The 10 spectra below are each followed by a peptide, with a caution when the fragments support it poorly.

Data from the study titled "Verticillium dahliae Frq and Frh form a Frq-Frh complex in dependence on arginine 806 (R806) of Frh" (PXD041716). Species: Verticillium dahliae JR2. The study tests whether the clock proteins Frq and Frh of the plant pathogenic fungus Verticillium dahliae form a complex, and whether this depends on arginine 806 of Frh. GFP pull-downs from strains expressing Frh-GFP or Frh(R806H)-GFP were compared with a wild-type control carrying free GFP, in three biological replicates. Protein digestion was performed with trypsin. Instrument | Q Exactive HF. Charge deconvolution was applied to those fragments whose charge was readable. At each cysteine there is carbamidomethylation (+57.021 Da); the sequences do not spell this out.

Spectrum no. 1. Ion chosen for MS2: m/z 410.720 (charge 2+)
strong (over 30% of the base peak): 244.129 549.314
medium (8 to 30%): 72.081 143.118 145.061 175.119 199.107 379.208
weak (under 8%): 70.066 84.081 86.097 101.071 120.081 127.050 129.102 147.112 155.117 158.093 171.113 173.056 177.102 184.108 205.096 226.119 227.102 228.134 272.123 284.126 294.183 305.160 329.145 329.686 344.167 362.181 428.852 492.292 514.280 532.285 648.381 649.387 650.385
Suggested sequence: no peptide assigned

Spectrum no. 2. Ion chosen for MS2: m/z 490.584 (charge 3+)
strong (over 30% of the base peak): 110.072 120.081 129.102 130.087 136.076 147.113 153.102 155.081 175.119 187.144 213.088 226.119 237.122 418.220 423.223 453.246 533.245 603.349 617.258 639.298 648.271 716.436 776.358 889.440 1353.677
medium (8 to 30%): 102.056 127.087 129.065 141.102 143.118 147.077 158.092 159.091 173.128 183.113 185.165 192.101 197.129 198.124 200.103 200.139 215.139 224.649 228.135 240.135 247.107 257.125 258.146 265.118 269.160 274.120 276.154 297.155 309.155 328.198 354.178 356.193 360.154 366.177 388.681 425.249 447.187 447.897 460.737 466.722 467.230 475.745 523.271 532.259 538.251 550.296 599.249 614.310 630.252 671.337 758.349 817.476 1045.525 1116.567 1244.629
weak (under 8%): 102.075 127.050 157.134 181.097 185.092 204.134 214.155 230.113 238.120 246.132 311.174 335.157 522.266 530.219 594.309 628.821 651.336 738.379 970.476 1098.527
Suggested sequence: unassigned

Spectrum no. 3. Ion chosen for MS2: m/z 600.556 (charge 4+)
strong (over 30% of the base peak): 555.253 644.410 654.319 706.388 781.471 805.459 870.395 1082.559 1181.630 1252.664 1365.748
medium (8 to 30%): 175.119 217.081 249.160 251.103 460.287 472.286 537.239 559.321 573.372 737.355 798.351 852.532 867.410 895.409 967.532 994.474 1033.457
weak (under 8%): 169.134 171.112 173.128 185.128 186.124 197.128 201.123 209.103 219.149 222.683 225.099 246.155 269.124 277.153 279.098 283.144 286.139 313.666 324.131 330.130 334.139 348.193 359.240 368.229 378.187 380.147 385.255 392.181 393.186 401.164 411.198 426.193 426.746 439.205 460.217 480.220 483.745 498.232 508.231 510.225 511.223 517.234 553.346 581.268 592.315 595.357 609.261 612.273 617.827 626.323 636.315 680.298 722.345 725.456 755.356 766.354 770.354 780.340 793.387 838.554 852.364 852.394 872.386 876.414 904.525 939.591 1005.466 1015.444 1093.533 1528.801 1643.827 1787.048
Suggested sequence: not identified

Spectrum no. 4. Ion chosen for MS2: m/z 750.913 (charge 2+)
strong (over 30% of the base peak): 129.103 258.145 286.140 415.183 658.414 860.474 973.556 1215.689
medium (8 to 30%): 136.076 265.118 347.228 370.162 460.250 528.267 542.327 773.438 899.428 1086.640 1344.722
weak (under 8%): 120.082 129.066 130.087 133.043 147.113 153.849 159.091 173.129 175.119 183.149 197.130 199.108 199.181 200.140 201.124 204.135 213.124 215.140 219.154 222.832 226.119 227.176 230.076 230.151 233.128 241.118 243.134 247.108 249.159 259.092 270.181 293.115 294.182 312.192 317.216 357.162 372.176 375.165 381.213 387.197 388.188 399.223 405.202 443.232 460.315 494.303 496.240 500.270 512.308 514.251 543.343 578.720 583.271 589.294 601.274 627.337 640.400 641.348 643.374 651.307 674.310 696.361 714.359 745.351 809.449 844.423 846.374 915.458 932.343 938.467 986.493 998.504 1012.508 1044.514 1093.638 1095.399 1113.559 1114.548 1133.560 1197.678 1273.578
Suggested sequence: none found

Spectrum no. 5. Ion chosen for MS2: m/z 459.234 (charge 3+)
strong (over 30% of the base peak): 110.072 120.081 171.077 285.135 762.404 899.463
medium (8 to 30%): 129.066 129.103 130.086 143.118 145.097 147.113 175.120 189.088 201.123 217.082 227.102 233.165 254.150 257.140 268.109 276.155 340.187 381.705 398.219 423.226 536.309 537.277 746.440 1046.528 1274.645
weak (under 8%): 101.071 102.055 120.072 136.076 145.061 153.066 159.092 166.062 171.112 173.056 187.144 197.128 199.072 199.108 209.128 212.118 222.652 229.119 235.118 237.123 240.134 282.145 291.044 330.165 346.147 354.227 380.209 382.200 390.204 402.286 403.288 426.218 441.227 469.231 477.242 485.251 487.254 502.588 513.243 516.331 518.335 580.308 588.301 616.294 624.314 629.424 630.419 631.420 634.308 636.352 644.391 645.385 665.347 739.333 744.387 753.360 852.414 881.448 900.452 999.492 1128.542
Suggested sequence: no peptide assigned

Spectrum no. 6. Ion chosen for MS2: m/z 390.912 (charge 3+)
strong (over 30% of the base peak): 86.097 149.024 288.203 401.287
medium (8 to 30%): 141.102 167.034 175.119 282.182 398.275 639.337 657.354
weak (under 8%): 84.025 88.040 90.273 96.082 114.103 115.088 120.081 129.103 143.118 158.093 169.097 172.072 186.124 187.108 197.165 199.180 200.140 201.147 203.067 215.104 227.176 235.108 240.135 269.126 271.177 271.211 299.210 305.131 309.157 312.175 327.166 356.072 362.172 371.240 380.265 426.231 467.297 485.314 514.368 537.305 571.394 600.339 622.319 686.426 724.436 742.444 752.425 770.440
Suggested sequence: no peptide assigned

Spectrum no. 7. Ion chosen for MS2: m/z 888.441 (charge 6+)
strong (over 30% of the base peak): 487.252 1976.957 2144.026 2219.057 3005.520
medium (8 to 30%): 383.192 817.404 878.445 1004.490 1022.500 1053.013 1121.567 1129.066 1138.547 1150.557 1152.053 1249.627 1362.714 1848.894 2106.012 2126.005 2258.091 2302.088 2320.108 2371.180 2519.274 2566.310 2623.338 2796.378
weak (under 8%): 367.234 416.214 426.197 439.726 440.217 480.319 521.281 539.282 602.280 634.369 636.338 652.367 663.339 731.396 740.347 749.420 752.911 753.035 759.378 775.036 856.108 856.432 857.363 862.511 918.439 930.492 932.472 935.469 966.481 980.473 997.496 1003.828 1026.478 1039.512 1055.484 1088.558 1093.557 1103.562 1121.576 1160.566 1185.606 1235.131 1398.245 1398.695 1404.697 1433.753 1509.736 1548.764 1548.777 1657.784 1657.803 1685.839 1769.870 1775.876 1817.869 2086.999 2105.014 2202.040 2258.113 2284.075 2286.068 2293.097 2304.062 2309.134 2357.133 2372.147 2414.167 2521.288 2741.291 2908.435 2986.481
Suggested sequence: no confident match

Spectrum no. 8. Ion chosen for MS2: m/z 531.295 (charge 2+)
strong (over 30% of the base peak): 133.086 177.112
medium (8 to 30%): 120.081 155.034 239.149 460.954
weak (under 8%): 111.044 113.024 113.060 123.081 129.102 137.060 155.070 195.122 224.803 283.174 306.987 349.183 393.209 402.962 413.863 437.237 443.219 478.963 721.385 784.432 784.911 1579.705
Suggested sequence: unassigned

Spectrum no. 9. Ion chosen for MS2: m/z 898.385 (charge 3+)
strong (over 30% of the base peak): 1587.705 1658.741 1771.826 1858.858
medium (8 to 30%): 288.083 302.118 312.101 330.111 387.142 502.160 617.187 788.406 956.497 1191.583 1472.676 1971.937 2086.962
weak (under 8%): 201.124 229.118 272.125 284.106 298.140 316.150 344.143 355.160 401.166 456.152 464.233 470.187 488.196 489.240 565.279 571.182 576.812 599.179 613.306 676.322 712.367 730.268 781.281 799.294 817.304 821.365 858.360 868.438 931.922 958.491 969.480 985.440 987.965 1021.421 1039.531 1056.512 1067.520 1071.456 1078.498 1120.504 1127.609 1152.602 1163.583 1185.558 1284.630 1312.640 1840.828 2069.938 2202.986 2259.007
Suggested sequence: not identified

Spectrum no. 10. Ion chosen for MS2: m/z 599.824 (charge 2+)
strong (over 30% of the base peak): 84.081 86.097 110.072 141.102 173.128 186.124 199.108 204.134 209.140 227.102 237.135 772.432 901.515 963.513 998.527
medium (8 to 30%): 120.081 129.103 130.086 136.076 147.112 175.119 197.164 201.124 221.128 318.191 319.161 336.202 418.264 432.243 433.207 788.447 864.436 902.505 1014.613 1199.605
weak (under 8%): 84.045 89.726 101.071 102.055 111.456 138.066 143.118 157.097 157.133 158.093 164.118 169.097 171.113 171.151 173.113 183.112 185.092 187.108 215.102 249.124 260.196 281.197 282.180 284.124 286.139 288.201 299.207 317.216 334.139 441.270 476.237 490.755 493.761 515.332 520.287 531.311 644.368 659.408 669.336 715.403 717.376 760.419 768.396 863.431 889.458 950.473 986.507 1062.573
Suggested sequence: TVPEGAENILR
Est. probability: 0.85
Elemental formula: C51H87N15O18
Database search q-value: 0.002
Source protein: Short-chain dehydrogenase/reductase SDR (BJF96_g3121, A0A2J8CRI3)
Ions assigned:
imm E-H2O 84.045
imm L/I 86.097
imm E 102.055
y1-NH3 158.093
a2 173.128
y1 175.119
b2-H2O 183.112
b2 201.124
int(PEG) 284.124
y2 288.201
y4 515.332
y5 644.368
y6 715.403
y7 772.432
y9 998.527